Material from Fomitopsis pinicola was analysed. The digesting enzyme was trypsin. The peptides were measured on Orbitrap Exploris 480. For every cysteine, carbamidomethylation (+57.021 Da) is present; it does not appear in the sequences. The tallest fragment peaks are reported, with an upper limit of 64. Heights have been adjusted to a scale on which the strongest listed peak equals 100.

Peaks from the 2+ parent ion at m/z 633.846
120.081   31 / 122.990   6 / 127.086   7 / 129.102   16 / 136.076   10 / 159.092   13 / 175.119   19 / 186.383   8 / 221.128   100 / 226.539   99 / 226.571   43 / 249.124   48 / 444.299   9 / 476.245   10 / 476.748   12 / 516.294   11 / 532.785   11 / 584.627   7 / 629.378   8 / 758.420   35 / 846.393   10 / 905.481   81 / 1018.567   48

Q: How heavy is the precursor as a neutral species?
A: Neutral mass: 1265.677 Da; formula: (m/z − 1.00728) × 2.

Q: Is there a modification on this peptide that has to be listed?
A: The answer is no.

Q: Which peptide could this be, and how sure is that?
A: TFLFEINNIR
Est. probability: 0.99

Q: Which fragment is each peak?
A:
120.08,imm. F
175.12,y(1)
221.13,a(2)
249.12,b(2)
516.29,y(4)
629.38,y(5)
758.42,y(6)
905.48,y(7)
1018.57,y(8)